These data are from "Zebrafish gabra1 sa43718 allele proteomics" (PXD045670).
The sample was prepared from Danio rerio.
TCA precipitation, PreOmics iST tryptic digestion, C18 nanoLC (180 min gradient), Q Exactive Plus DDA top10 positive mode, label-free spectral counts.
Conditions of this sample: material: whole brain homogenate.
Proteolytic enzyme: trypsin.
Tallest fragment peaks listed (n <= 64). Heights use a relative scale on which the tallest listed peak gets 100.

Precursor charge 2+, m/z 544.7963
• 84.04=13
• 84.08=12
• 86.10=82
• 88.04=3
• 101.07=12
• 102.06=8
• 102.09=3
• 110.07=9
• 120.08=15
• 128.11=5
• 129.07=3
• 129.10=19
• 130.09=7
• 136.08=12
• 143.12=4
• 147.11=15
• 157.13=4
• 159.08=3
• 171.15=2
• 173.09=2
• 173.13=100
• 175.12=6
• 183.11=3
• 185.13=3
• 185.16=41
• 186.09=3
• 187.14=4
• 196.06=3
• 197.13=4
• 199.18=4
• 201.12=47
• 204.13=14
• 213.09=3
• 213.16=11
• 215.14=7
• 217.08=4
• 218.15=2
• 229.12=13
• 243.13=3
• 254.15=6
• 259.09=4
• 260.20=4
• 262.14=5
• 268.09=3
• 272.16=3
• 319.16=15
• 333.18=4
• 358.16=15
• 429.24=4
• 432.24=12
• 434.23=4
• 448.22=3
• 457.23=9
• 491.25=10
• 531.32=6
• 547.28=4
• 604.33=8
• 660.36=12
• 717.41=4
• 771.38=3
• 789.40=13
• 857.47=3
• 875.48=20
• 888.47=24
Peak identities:
Imm-E-H2O 84.04
Imm-K-NH3 84.08
Imm-L/I 86.10
Imm-D 88.04
Imm-E 102.06
y_1-H2O+ 129.10
y_1-NH3+ 130.09
y_1+ 147.11
a_2+ 173.13
b_2-H2O+ 183.11
VI-CO internal 185.16
b_2+ 201.12
y_2+ 204.13
VI internal 213.16
VE internal 229.12
EE internal 259.09
y_3+ 319.16
VEE internal 358.16
b_4+ 429.24
y_4+ 432.24
VVEE internal 457.23
y_5+ 531.32
y_6+ 660.36
y_7-H2O+ 771.38
y_7+ 789.40
y_8+ 888.47
Likeliest peptide: TVVEEVIDGK (0.99)
Elemental formula: C47H81N11O18 | Theoretical neutral mass: 1087.5761 Da | Mass error: +1.8 ppm | Intensity explained: 72% | Bonds covered: 8 of 9 | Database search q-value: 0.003 | Protein match: Si:dkeyp-113d7.4 protein (krt1-19e, Q1JQ08) | Protein's organism: Danio rerio | Residues whose order the peaks leave open: T1-V2